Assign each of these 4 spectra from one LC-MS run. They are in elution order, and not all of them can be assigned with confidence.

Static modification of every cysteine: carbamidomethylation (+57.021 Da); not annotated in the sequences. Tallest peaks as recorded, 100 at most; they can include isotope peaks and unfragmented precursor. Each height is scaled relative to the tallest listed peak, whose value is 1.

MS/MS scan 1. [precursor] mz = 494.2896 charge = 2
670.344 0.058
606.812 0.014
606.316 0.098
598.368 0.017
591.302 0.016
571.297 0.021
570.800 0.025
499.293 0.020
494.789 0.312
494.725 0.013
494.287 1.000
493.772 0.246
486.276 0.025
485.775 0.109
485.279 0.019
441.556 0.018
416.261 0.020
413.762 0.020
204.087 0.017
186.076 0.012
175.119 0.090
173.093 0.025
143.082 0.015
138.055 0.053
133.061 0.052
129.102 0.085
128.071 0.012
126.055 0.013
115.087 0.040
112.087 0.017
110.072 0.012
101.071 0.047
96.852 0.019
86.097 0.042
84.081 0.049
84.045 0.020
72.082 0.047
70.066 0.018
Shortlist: no reliable match
Neutral mass: 986.565 Da

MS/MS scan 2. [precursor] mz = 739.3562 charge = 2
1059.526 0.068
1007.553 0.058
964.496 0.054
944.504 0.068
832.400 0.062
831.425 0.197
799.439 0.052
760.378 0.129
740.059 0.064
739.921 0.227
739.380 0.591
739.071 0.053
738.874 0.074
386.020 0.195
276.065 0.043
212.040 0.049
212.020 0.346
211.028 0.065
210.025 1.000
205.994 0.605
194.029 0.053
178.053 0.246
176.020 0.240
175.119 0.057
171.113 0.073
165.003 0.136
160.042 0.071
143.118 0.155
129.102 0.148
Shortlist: unknown
Neutral mass: 1476.698 Da

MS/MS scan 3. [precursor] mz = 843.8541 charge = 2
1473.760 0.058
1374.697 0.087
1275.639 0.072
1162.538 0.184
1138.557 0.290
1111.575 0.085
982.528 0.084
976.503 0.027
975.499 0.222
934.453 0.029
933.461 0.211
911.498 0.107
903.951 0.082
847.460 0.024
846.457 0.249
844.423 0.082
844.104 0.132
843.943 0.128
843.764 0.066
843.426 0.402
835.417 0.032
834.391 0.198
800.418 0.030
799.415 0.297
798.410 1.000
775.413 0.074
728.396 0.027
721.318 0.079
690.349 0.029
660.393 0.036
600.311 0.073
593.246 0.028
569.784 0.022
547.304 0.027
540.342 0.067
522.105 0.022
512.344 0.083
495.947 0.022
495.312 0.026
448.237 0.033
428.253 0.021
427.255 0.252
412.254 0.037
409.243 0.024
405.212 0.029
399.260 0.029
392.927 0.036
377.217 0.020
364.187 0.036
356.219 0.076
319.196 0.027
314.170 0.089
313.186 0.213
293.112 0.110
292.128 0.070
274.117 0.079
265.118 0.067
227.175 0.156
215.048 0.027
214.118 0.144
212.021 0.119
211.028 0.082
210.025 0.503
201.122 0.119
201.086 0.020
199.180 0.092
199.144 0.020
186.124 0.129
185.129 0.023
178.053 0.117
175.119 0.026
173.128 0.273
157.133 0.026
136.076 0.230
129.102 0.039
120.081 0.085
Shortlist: unidentified
Neutral mass: 1685.694 Da

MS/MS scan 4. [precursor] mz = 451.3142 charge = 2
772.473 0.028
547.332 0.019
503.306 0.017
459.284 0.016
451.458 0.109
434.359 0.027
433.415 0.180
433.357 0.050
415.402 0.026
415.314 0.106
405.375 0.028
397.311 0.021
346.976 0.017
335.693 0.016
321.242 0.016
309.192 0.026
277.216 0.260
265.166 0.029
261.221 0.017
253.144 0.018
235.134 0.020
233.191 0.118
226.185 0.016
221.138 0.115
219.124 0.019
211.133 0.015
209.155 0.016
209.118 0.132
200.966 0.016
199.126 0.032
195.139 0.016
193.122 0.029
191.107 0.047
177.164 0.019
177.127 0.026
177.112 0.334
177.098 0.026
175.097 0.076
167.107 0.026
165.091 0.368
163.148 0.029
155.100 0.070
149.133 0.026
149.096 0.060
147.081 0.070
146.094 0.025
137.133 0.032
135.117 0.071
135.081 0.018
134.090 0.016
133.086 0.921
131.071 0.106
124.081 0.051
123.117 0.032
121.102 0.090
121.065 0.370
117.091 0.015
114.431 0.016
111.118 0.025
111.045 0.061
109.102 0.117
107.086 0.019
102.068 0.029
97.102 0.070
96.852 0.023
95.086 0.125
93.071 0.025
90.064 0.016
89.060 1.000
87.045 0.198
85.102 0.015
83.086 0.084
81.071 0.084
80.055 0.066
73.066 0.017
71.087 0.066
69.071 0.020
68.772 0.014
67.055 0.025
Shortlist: unknown
Neutral mass: 900.614 Da

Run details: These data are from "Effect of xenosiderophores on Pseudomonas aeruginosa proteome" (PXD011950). Species of origin: Pseudomonas aeruginosa PAO1. Cells lysed by sonication; protein precipitated with ammonium acetate in methanol, reduced, alkylated and digested with trypsin; nanoLC-MS/MS on an EASY-nLC 1000 with a Q Exactive Plus, label-free shotgun proteomics. Experimental condition: strain: PAO1; material: cell lysate; medium: iron-starvation medium. enzyme=trypsin.